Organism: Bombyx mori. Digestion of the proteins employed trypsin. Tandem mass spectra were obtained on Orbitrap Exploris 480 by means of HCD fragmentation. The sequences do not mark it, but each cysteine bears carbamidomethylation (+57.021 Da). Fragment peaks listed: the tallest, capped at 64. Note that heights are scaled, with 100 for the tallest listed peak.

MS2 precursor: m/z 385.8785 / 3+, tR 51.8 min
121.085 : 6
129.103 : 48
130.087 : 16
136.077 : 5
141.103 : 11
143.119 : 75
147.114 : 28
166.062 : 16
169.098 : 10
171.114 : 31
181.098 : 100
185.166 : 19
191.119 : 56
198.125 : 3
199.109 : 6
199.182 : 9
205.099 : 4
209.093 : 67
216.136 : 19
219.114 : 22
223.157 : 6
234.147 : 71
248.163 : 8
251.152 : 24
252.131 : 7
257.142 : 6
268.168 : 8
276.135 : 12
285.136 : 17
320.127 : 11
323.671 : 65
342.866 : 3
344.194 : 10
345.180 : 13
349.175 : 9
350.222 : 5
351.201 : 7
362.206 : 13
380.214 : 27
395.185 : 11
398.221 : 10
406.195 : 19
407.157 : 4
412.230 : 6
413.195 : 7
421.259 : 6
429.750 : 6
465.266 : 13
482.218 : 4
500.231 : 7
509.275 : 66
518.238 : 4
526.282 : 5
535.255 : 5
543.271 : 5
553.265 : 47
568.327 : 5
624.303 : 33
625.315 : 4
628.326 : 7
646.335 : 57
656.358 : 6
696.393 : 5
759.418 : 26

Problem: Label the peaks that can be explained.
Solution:
- 129.10: y1-18
- 130.09: y1-17
- 141.10: int(PA-28)
- 143.12: int(AV-28)
- 147.11: y1
- 169.10: int(PA)
- 171.11: int(AV)
- 199.11: a2
- 209.09: b2-18
- 216.14: y2-18
- 223.16: int(IH-28)
- 234.15: y2
- 251.15: int(IH)
- 257.14: int(HF-28)
- 268.17: int(PAV)
- 276.14: int(FQ)
- 285.14: int(HF)
- 323.67: y5(2+)
- 342.87: y9(3+)
- 344.19: y3-18
- 345.18: y3-17
- 350.22: int(VIH)
- 362.21: y3
- 380.21: y6(2+)
- 398.22: int(IHF)
- 413.20: int(HFQ)
- 421.26: int(AVIH)
- 429.75: y7(2+)
- 465.27: y8(2+)
- 500.23: int(HFQS)
- 509.28: y4
- 526.28: int(IHFQ)
- 628.33: y5-18
- 646.34: y5
- 759.42: y6

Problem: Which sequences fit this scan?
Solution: EPAVIHFQSK (confidence 99%)